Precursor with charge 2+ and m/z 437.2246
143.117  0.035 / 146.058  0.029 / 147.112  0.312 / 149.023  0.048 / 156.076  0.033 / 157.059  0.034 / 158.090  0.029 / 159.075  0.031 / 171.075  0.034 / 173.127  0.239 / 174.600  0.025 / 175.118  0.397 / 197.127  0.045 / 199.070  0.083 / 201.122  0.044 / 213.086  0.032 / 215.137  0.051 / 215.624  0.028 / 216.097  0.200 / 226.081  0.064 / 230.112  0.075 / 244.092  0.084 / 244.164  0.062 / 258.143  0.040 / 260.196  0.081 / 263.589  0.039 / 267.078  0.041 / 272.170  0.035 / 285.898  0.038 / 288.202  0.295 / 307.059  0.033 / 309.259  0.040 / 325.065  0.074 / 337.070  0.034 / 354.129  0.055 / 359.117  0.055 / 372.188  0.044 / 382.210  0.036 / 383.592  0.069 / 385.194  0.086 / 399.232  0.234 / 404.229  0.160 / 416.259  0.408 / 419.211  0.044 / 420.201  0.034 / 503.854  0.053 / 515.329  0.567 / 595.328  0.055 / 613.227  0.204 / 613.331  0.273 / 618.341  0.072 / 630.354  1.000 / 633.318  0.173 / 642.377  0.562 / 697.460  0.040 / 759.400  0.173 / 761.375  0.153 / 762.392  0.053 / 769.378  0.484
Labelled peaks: y1 (175.118), y2 (288.202), y3 (416.259), y4 (515.329), y5 (630.354), y6 (759.400), b2 (244.092), b3 (359.117), y1-NH3 (158.090), y3-NH3 (399.232), y5-NH3 (613.331), b2-H2O (226.081), a2 (216.097)
Ranking: {"NEDVQLR": 0.99}
Mods: none
Chemical formula: C35H60N12O14
Monoisotopic mass: 872.4352 Da
Error: -0.6 ppm
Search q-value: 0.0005
Observed mass: 872.435 Da
Order not fixed by the main ion series: none

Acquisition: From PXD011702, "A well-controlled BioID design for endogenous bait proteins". The sample under study is from Homo sapiens. The sample: strain: HCT116; material: cells; treatment: doxorubicin and biotin; dose: doxorubicin 1 µM; biotin 50 µM; time: 24 h; medium: McCoy's 5A with dialyzed FBS; extract: streptavidin enrichment of biotinylated proteins. The peptides come from proteins digested with trypsin. The measurements were made on Q Exactive. Where isotope peaks gave a fragment's charge, it was converted to its singly charged m/z.